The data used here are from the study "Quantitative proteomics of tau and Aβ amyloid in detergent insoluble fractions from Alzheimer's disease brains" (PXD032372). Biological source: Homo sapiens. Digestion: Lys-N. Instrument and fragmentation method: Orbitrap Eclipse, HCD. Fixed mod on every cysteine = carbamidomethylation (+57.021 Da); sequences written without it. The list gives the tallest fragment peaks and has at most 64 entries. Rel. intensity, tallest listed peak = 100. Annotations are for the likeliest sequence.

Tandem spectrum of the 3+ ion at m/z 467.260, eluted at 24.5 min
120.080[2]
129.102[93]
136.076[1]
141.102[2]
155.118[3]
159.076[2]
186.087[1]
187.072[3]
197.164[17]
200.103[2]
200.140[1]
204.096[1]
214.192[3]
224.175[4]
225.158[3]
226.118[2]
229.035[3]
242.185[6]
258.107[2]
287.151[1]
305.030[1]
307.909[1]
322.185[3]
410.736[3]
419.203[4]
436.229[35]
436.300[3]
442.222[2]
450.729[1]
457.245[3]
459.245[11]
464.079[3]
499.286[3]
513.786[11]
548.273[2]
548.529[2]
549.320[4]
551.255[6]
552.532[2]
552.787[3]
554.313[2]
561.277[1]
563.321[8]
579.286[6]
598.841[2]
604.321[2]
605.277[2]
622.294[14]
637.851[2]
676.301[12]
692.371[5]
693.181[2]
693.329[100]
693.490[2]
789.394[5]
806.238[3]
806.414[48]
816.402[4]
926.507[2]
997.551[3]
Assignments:
ion	m/z
y2 +QG	204.096
b2 +KA	200.140
b9^2	457.245
b10^2 +L	513.786
b11^2 +V	563.321
b12^2 +A	598.841
y2-H2O	186.087
y2-NH3	187.072
y3-NH3	258.107
b11-H2O^2	554.313
Hits: {"KAASAAQRELVAQG": "90%"}
Chemical formula: C58H102N20O20
Calculated mass: 1398.7579 Da
Share of listed intensity explained: 7%
Bonds covered: 5 of 13
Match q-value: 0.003
Source protein: Talin-1 (TLN1, Q9Y490)
Taxon: Homo sapiens
Observed mass: 1398.758 Da
Likely also present: KIAADFRN, charge 2, m/z 467.76; its peaks: b2 242.185, y3 436.229, b5 499.286, y4 551.255, y5 622.294, y6 693.329, y7 806.414